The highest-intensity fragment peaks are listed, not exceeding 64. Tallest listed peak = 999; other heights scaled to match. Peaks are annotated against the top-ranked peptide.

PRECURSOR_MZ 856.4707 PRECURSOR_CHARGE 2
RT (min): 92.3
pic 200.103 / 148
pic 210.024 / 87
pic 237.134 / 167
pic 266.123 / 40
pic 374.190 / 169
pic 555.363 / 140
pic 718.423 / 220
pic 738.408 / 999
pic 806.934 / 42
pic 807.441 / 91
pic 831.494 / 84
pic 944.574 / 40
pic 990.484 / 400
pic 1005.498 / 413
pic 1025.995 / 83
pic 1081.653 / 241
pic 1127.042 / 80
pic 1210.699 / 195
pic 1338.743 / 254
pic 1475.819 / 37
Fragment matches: 555.36: y5, 718.42: y6, 831.49: y7, 944.57: y8, 1081.65: y9, 1210.70: y10, 1338.74: y11, 1475.82: y12, 738.41: y12^2, 806.93: y13^2, 237.13: b2, 374.19: b3, 266.12: int HQ
Top candidate: VHHQEHLIYPLAVR 99%
Elemental formula: C79H122N24O19
Monoisotopic mass: 1710.9318 Da
Protein's organism: Pseudomonas putida
Observed mass: 1710.927 Da

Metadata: organism=Pseudomonas putida KT2440. Recorded for this sample: strain: PaW85 (KT2440 isogenic); material: whole cells; genotype: rluA deletion; medium: M9 glucose + casamino acids; time: mid-log phase. The protease used was trypsin. The instrument in this experiment was LTQ Orbitrap XL.